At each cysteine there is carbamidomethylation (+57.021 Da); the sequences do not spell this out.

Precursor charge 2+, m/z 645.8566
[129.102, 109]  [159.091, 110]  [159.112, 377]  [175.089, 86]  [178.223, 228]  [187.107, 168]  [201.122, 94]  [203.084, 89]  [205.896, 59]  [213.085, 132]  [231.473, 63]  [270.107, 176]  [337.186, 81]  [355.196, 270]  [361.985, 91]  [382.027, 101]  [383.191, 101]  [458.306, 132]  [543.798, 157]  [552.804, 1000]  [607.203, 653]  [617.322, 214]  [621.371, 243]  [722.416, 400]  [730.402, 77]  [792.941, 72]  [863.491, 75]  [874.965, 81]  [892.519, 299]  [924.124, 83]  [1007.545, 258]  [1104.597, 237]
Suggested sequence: SVPDGLTYGLLR (confident, 99%)
Modified residues: none
Chemical formula: C58H95N15O18
Mass error: +0.5 ppm
Order not shown by the fragments: S1-V2, G5-L6, G9-R12
Annotated peaks: 159.112 is a2+, 187.107 is b2+, 213.085 is int PD, 270.107 is int PDG, 383.191 is int PDGL, 458.306 is y4+, 543.798 is y10-H2O++, 552.804 is y10++, 621.371 is y5+, 722.416 is y6+, 892.519 is y8+, 1007.545 is y9+, 1104.597 is y10+

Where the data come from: Organism: Mycolicibacterium smegmatis. Recorded for this sample: material: cells; genotype: ApeB-FLAG; treatment: anhydrotetracycline induction; dose: 10 ng/mL anhydrotetracycline; time: stationary phase (24 h); medium: Middlebrook 7H9 with 0.2% glycerol and 0.05% Tween 80; extract: anti-FLAG immunoprecipitation eluate. The protease here was trypsin. Acquisition details: instrument Orbitrap Fusion Lumos, fragmentation HCD.